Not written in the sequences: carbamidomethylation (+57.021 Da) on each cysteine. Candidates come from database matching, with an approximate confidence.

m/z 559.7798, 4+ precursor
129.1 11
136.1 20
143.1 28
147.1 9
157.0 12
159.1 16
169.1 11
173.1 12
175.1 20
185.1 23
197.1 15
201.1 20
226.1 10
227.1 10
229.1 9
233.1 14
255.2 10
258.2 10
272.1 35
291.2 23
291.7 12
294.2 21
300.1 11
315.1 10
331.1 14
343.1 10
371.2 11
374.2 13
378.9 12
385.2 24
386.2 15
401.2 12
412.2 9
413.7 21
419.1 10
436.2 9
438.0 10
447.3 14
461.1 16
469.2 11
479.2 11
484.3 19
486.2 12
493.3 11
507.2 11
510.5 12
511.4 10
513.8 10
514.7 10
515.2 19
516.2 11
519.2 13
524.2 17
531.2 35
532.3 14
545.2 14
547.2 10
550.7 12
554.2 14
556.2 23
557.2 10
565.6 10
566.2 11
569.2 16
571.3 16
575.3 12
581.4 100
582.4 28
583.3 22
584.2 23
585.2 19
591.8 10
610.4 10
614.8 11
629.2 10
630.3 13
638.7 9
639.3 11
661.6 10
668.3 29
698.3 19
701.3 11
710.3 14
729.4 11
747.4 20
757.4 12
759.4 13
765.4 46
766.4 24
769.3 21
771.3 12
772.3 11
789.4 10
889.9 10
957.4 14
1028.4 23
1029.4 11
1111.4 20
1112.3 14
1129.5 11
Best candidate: AAEAPGAGYHWGMATPSPVLPR
Certainty: secure, 99%
Not ruled out: none
PTMs: none
Elemental formula: C101H150N28O28S
Error: +0.3 ppm
Explained intensity: 32%
Bond coverage: 9 of 21
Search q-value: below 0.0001
Protein match: IMP dehydrogenase subunit (Tery_3306, Q10ZB2)
Taxon: Trichodesmium erythraeum
Residues whose order the peaks leave open: E3-A4, P5-W11, G12-T15, L20-P21
Annotation: 175.1 y1 | 385.2 y3 | 484.3 y4 | 581.4 y5 | 668.3 y6 | 765.4 y7 | 143.1 b2 | 343.1 b4 | 1111.4 b11 | 556.2 b11++ | 157.0 y1-H2O | 747.4 y7-H2O | 479.2 b6-H2O | 272.1 y2 or b3 | 136.1 imm Y | 159.1 imm W | 582.4 y5 M+1 | 766.4 y7 M+1 | 1112.3 b11 M+1

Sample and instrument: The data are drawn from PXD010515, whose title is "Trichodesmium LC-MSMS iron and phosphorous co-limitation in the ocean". Sample origin: Trichodesmium erythraeum IMS101. Recorded for this sample: strain: IMS101. Protein digestion was performed with trypsin. Spectra were acquired on Orbitrap Fusion. Low-resolution MS/MS; allow 0.5 m/z on fragment masses.